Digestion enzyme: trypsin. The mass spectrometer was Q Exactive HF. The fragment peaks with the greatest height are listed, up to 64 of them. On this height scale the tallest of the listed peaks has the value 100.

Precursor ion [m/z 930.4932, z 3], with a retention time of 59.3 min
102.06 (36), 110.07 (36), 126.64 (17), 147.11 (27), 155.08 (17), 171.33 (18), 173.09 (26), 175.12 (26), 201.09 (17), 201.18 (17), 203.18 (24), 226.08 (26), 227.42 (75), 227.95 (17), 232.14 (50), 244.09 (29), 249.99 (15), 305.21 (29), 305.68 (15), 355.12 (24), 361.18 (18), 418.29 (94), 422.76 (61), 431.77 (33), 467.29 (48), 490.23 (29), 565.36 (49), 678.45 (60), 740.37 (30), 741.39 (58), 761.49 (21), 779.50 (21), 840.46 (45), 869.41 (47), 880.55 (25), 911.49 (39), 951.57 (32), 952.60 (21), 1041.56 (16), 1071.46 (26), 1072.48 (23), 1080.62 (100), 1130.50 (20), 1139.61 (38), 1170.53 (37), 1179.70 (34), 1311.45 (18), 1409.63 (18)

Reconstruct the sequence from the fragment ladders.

In neutral form, the 3+ precursor at m/z 930.4932 has a mass of 2788.458 Da.

With water plus a proton (19.018) as the starting point, the y ladder from the C-terminus reads:
y1 175.12: +156.10 = R
y2 232.14: +57.02 = G
y3 361.18: +129.04 = E
y4 490.23: +129.05 = E
y6 740.37: +250.14 = maybe H + L/I; order not shown
y7 869.41: +129.04 = E
y9 1071.46: +202.05 = maybe D + S; order not shown
y10 1170.53: +99.07 = V
Last y ion to MH+: 1618.94 = a gap, left open

The b-ion series, read from the N-terminus, with a start of 1.007 (one proton):
b1 418.29: +417.28 = L/I with the terminal +304.21
b2 565.36: +147.07 = F
b3 678.45: +113.09 = L/I
b4 779.50: +101.05 = T
b5 880.55: +101.05 = T
b6 951.57: +71.02 = A
b7 1080.62: +129.05 = E
b8 1179.70: +99.08 = V

Across the two ladders, b 1179.70 to the complement of y 1170.53: 440.24 = a gap, left open

The steps fix [+304.2054]-LFLTTAEV[440.24]V[202.05]E[250.14]EEGR, where a mass stands for residues that they leave open. Read L as L or I.

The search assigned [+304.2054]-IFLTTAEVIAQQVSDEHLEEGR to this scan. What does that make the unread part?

The gap of 440.24 is IAQQ, calculated 440.238.
The gap of 202.05 is SD, calculated 202.059.
The gap of 250.14 is HL, calculated 250.143.
The peptide's calculated mass is 2788.455 Da.

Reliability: 0.99
Marked peaks:
- 175.12: y1 +R
- 232.14: y2 +G
- 361.18: y3 +E
- 490.23: y4 +E
- 740.37: y6 +HL
- 869.41: y7 +E
- 1071.46: y9 +SD
- 1170.53: y10 +V
- 418.29: b1 +[+304.2054]-I
- 565.36: b2 +F
- 678.45: b3 +L
- 779.50: b4 +T
- 880.55: b5 +T
- 951.57: b6 +A
- 1080.62: b7 +E
- 1179.70: b8 +V
- 1409.63: y12-NH3
- 761.49: b4-H2O
- 155.08: int TA-H2O
- 173.09: int TA
- 201.09: int AE
- 102.06: imm(E)
- 110.07: imm(H)